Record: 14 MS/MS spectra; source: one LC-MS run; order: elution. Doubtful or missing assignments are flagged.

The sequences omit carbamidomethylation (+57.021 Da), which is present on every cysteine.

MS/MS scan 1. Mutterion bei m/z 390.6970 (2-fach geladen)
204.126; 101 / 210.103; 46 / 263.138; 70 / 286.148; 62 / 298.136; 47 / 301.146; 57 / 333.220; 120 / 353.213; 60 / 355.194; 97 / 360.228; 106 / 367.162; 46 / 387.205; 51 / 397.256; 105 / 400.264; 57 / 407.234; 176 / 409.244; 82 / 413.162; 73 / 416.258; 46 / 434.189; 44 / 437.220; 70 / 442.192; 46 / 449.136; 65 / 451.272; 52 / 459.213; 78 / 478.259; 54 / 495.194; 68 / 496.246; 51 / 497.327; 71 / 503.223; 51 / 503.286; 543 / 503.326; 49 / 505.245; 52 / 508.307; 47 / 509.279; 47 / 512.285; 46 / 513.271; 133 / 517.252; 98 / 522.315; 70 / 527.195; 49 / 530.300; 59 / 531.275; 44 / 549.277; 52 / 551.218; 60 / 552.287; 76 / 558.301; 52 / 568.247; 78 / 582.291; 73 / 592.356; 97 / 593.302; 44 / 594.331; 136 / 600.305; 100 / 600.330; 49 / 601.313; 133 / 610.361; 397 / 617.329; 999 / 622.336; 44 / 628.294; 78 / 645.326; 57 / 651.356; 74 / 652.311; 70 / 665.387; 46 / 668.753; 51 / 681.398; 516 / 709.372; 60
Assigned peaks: none made
Call: no confident match

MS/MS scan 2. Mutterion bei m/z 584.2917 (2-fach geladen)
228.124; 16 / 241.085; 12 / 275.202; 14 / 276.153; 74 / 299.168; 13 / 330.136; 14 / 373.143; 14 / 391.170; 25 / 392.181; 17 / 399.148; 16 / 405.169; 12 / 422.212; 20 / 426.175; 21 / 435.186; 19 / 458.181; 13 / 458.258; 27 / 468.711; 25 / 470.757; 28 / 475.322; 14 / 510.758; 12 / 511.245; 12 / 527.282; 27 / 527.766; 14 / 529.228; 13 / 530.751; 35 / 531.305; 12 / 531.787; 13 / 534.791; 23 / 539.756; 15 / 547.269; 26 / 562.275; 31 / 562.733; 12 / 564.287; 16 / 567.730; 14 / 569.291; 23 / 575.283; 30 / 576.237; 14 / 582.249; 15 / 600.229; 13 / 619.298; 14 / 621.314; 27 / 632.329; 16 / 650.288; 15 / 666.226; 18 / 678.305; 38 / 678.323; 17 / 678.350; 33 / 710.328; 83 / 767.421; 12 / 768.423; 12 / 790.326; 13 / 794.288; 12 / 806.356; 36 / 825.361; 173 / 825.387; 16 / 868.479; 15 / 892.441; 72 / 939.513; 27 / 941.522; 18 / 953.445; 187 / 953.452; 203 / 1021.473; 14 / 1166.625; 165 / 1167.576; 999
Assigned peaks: y2 276.153, y5 547.269, y6 710.328, b4 458.258, b5 621.314, b6 678.350, b8 892.441, b9 1021.473, b9^2+ 511.245, y9-18^2+ 531.787, prec-18^2+ 575.283, prec 1167.576
Call: SIKEYGVDEK, probability 0.60; or none of these, probability 0.40

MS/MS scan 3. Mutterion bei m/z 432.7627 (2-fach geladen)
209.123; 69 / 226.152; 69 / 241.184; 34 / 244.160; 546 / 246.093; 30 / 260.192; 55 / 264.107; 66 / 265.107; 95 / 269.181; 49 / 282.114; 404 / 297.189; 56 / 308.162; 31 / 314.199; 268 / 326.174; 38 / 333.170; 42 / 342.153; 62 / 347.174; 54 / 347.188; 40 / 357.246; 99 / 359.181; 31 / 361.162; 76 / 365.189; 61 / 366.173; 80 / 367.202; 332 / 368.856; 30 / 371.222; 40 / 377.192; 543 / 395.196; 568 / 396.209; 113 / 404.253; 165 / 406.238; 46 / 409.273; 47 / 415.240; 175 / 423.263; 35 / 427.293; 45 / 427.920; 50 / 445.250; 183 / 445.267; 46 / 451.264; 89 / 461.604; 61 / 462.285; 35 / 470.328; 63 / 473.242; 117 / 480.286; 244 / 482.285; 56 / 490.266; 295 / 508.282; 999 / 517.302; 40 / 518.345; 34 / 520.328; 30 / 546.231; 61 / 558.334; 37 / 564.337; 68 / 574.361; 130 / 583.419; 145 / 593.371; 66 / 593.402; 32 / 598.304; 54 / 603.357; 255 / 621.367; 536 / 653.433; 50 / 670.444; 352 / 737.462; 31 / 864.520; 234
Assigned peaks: y2 244.160, y3 357.246, y4 470.328, y5 583.419, y6 670.444, y7^2+ 404.253, b3 282.114, b4 395.196, b5 508.282, b6 621.367, y2-18 226.152, b3-18 264.107, b4-18 377.192, b5-18 490.266, b6-18 603.357, a4 367.202, a5 480.286, a6 593.371, prec 864.520, int HSLI 451.264
Call: GHSLILPK, probability 0.95
Bonds covered: 6 of 7
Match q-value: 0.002

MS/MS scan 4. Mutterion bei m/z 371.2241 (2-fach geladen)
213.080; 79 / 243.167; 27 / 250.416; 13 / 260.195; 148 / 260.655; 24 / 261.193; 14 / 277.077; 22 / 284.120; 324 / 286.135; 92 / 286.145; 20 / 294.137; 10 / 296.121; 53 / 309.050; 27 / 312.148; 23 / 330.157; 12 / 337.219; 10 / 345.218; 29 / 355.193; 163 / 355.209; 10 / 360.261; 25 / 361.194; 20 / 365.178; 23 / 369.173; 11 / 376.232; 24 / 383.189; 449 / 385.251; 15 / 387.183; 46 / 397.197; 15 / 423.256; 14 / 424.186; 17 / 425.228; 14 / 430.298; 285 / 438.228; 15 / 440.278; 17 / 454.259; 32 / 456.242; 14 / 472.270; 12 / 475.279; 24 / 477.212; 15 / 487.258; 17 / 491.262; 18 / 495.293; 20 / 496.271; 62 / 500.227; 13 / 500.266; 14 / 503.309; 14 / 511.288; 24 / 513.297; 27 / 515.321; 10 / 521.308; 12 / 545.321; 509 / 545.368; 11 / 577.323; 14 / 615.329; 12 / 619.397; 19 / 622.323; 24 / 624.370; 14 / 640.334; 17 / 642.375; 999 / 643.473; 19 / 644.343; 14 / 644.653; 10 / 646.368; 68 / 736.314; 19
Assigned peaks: y2 260.195, y4 430.298, y5 545.321, y6 642.375, b3 312.148, b4 383.189, y2-17 243.167, y6-18 624.370, b3-18 294.137, b4-18 365.178, b6-18 577.323, a4 355.193, int PDA 284.120, int DAV 286.135, int PDAVI 496.271
Call: VPDAVIK, probability 0.80; or none of these, probability 0.20

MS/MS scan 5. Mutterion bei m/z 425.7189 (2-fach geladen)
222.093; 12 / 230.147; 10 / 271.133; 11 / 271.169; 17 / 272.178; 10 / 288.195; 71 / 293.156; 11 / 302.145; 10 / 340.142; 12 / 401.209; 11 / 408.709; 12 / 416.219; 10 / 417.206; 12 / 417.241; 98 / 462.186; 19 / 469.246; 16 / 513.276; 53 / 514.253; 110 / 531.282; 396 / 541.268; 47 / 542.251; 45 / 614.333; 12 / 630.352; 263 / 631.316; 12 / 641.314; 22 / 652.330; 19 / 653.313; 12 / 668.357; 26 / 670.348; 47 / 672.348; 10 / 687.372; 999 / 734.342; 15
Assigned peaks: y3 417.241, y4 531.282, y5 630.352, y6 687.372, y4-18 513.276, y4-17 514.253, y6-17 670.348, b3-18 302.145, prec-17^2+ 417.206
Call: YGVNELR, probability 0.80; or none of these, probability 0.20

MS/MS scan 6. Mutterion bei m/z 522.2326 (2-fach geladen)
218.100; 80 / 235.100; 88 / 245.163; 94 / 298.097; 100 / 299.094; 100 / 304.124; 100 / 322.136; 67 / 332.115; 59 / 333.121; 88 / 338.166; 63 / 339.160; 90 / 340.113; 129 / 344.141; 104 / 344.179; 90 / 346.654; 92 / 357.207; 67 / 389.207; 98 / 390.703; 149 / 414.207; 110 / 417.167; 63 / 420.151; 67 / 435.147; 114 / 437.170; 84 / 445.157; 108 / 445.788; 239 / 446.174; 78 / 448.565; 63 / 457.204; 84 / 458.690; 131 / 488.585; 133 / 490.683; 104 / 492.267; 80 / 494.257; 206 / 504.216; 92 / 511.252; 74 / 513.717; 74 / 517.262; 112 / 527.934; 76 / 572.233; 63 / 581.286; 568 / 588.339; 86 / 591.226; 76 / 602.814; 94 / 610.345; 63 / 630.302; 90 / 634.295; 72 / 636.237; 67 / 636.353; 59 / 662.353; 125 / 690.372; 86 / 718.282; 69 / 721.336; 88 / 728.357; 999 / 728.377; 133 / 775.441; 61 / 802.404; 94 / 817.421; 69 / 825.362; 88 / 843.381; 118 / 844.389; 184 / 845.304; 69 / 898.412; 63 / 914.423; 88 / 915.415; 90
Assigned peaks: y4 494.257, y5 581.286, y6 728.357, y7 843.381, y8 914.423, y7-18 825.362, b3-18 298.097, prec-17^2+ 513.717, int FSS-18 304.124, int FSS 322.136
Call: EADFSSYPK, probability 0.90
Bonds covered: 5 of 8
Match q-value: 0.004

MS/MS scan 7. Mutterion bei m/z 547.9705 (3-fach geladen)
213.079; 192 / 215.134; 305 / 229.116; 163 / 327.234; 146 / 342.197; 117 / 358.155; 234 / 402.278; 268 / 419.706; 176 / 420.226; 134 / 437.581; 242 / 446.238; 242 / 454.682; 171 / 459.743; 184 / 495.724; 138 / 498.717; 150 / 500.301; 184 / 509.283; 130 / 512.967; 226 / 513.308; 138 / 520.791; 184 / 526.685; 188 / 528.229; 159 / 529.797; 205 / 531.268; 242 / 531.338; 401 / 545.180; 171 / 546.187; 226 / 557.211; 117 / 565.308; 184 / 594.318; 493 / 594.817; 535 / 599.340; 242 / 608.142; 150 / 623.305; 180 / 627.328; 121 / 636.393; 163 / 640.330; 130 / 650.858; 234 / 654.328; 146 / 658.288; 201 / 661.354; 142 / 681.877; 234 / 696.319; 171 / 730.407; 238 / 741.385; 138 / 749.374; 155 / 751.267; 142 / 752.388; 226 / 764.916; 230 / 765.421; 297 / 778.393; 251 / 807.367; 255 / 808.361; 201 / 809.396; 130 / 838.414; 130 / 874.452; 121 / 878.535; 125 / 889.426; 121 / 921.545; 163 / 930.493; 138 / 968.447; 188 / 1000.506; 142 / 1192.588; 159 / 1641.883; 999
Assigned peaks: none made
Call: no peptide assigned

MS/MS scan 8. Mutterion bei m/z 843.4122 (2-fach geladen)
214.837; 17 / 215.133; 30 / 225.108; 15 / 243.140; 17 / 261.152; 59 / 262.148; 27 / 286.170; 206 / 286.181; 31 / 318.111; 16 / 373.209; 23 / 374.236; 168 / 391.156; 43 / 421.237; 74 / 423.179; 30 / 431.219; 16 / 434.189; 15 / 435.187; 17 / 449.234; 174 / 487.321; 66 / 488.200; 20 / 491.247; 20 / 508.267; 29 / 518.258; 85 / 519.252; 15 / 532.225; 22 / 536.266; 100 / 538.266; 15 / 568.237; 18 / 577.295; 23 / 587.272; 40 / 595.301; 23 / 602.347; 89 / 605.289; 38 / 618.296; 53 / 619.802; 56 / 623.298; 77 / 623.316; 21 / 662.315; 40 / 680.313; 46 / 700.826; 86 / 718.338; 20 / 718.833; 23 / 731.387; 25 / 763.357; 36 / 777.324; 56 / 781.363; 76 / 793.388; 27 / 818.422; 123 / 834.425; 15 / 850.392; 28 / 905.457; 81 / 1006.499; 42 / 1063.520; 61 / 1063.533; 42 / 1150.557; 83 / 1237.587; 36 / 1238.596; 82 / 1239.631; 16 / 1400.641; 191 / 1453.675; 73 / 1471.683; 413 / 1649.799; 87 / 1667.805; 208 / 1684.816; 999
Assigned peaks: y2 262.148, y7 850.392, y8 1006.499, y9 1063.533, y10 1150.557, b5 536.266, b6 623.298, b7 680.313, b12^2+ 662.315, b5-18 518.258, b6-18 605.289, b8-18 818.422, a5 508.267, a6 595.301
Call: HMGLPSGREAWTTSR, probability 0.45; or none of these, probability 0.55

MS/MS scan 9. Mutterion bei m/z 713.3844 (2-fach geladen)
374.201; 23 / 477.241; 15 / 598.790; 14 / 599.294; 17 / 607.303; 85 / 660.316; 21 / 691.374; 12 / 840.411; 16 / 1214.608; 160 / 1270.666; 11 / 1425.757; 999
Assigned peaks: y6 840.411, y9^2+ 607.303, y5-17 660.316, y9-17^2+ 598.790, y9-17^2+ iso1 599.294
Call: LVPYLYTMNRR, probability 0.60; or none of these, probability 0.40

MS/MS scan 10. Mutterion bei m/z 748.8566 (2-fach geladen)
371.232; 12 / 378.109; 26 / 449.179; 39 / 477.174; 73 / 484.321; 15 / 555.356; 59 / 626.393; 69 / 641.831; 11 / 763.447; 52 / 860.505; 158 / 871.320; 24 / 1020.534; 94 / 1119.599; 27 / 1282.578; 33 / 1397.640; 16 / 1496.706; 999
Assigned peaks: none made
Call: no reliable match

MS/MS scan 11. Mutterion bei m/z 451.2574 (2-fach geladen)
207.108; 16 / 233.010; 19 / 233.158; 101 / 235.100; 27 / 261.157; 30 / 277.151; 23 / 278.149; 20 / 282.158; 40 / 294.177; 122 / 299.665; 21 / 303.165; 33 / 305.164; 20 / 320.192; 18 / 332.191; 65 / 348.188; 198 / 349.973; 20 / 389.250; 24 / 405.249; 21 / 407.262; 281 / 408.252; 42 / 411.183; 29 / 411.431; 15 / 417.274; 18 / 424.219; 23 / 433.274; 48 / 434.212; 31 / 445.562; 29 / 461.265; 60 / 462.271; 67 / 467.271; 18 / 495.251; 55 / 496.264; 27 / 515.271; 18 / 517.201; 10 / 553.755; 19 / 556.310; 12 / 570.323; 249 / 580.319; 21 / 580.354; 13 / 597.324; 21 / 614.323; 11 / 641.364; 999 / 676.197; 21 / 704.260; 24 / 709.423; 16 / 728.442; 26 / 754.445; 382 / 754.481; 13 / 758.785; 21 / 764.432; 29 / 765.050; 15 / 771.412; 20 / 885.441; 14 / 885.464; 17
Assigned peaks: y2 294.177, y3 407.262, y4 570.323, y5 641.364, y6 754.445, b2 261.157, b3 332.191, b4 495.251, y2-17 277.151, y3-18 389.250, a2 233.158, int LAY 348.188, int YLF 424.219
Call: FLAYLFK, probability 0.90
Bonds covered: 5 of 6
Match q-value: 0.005

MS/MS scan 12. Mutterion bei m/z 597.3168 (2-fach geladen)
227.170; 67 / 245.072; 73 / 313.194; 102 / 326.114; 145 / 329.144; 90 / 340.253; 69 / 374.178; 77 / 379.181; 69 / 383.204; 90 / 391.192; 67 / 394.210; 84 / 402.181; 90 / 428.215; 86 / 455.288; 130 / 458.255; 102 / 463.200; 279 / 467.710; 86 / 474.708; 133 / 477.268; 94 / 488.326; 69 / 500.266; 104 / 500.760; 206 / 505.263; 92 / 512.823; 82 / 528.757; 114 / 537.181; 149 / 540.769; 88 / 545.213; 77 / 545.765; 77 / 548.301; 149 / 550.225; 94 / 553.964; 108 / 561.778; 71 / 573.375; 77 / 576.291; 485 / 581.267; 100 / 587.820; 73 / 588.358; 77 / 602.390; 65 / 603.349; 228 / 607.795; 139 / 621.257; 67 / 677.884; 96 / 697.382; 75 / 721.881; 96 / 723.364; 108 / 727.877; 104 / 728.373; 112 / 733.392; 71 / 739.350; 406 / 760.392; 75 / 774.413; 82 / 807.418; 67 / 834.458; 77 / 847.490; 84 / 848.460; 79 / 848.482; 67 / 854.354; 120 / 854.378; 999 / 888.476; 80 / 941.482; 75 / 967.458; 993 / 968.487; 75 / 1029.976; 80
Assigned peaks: none made
Call: no reliable match

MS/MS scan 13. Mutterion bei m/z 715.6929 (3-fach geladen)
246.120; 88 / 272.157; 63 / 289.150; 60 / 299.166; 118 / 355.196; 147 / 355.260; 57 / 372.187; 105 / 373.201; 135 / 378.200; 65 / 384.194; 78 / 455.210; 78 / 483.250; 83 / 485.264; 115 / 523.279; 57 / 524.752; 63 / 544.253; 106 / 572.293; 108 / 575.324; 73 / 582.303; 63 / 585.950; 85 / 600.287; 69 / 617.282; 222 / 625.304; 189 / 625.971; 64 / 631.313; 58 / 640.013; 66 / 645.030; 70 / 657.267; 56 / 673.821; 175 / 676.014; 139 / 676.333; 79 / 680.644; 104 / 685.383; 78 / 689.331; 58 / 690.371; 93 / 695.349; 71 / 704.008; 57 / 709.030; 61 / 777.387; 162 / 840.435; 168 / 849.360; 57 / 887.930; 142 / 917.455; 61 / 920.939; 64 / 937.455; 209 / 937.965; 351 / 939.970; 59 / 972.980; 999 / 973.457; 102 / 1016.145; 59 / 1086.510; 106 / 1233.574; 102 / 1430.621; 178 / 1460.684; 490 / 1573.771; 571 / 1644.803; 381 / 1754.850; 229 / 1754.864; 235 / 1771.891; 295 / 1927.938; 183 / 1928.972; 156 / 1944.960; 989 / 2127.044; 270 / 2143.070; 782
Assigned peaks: none made
Call: unidentified

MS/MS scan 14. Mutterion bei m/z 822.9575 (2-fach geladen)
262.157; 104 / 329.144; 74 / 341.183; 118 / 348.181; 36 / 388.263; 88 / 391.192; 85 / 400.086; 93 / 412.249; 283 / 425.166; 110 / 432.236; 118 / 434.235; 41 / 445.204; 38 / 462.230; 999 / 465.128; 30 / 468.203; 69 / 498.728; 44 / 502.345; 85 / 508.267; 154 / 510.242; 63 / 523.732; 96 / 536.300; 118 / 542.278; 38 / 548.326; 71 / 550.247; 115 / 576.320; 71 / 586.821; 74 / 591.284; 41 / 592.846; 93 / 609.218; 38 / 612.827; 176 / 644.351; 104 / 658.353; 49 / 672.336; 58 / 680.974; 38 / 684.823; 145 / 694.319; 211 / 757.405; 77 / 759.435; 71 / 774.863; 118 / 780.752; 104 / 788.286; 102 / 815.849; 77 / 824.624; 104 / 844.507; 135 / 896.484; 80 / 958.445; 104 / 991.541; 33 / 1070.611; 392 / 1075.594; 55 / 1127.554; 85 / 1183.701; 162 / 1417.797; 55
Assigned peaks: y3 388.263, y7 844.507, y9 1070.611, y10 1183.701, y12 1417.797, b3 391.192, b4 462.230, b4-17 445.204, b10-17 1127.554
Call: NIYALPETEILIQK, probability 0.90
Bonds covered: 6 of 13
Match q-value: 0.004

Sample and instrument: The digest was prepared with trypsin.